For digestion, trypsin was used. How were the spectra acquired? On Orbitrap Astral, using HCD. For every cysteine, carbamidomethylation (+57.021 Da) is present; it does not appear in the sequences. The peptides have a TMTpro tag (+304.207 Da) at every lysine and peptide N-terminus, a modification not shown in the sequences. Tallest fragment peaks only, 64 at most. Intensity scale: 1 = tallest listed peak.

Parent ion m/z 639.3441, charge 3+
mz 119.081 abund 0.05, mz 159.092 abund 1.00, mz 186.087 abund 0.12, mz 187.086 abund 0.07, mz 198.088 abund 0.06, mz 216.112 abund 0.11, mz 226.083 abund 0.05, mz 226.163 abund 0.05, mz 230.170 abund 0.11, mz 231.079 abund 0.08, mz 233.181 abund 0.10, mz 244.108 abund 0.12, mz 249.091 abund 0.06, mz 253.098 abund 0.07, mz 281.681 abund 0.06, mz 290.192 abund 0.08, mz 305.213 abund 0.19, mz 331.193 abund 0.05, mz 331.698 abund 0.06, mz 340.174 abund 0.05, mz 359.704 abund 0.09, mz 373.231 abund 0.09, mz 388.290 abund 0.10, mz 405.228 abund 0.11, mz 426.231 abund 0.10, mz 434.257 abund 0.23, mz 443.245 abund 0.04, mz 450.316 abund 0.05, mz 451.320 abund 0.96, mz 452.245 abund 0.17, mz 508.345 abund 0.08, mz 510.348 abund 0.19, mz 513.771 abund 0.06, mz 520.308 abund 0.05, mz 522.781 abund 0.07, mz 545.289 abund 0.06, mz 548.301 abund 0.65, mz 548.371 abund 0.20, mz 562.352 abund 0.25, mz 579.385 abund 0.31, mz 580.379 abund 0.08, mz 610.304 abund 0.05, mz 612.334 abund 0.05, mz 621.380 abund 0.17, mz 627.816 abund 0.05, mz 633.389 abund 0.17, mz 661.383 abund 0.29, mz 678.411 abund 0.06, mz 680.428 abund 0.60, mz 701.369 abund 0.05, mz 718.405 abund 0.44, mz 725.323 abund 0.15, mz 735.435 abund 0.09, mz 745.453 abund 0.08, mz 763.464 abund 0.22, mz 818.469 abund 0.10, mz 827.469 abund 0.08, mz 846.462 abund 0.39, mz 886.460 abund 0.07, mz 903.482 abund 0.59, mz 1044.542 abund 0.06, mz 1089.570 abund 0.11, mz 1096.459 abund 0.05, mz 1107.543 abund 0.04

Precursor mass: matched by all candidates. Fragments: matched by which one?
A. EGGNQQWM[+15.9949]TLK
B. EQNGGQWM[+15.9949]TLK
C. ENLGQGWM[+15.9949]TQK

C (ENLGQGWM[+15.9949]TQK). Matched fragment ions of the b and y series: 4 for A, 3 for B and 13 for C.

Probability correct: 99%
Peak annotations:
- 159.092: imm W
- 186.087: GQ internal
- 216.112: GW-CO internal
- 226.163: y1²⁺
- 231.079: M[+15.9949]T-H2O internal
- 244.108: GW internal
- 249.091: M[+15.9949]T internal
- 281.681: y2-NH3²⁺
- 290.192: y2²⁺
- 305.213: cleaved tag
- 405.228: y4-H2O²⁺
- 434.257: b1
- 451.320: y1
- 520.308: a2
- 548.301: b2
- 562.352: y2-NH3
- 579.385: y2
- 633.389: a3
- 661.383: b3
- 680.428: y3
- 701.369: b4-NH3
- 718.405: b4
- 763.464: y4-CH4SO
- 818.469: a5
- 827.469: y4
- 846.462: b5
- 886.460: b6-NH3
- 903.482: b6
- 1089.570: b7